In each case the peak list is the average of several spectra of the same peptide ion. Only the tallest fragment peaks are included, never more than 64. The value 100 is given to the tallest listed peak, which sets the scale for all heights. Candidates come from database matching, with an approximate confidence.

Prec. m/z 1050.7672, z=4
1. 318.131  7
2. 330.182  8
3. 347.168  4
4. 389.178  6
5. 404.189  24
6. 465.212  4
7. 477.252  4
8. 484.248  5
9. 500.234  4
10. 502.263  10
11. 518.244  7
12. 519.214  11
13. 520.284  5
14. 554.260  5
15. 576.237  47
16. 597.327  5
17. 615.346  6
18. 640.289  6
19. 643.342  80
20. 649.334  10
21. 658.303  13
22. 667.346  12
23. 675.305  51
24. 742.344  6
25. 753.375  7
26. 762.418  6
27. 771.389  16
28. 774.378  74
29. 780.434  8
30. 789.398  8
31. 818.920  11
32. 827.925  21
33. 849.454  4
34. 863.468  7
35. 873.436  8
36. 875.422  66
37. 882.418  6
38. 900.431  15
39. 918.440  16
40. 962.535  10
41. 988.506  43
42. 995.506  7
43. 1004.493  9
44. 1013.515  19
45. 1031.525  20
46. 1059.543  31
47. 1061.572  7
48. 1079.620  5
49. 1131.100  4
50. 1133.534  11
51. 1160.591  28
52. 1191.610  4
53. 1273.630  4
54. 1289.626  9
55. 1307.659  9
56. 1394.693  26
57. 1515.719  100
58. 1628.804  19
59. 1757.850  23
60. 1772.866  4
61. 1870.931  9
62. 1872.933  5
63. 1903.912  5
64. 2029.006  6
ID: TTDVTGTIELPEGVEM(+15.99)VM(+15.99)PGDNIKM(+15.99)VVTLIHPIAMDDGL, 0.30; alternatively TTDVTGTIELPEGVEMVM(+15.99)PGDNIKM(+15.99)VVTLIHPIAM(+15.99)DDGL, 0.20; alternatively TTDVTGTIELPEGVEM(+15.99)VMPGDNIKM(+15.99)VVTLIHPIAM(+15.99)DDGL, 0.05; alternatively TTDVTGTIELPEGVEM(+15.99)VM(+15.99)PGDNIKMVVTLIHPIAM(+15.99)DDGL, 0.05
Peak labels, assuming the first: b3 at 318.131, b5 at 518.244, b8 at 789.398, b9 at 918.440, b10 at 1031.525, b5-H2O at 500.234, b7-H2O at 658.303, b8-H2O at 771.389, b9-H2O at 900.431, b10-H2O at 1013.515

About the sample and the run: The sample is from Escherichia coli. The method of fragmentation was HCD.